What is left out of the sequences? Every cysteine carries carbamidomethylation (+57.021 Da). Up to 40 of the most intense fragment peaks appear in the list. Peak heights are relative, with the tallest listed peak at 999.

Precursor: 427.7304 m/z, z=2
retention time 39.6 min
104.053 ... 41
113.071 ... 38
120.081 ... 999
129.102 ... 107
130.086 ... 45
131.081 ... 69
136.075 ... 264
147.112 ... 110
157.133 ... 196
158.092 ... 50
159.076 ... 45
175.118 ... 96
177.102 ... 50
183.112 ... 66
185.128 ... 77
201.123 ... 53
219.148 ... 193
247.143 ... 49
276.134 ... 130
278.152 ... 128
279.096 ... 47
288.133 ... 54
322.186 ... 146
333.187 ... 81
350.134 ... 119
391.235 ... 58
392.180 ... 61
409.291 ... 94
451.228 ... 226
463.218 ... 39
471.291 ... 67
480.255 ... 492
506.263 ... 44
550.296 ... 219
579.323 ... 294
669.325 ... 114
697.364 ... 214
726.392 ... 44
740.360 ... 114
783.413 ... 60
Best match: AGFVFTGR
Estimated confidence: 0.99
Monoisotopic mass: 853.4446 Da; Matched intensity: 48%; Cleavages seen: 6 of 7; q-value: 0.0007; Stretches of unproven order: T6-G7
Ions assigned: {"F immonium": 120.081, "y4": 480.255, "y5": 579.323, "int(FV-CO)": 219.148, "b3": 276.134, "y1": 175.118, "y3": 333.187, "int(TG-CO)": 131.081, "y7": 783.413, "y1-NH3": 158.092, "int(FV)": 247.143, "int(TG)": 159.076, "y6": 726.392}

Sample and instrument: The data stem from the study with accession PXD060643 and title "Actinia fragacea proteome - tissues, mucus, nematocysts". In terms of species, the sample is from Actinia fragacea. Sample details: material: nematocysts; extract: SDT buffer protein extract, trypsin digest. The protease used was trypsin. Instrument used: Q Exactive HF.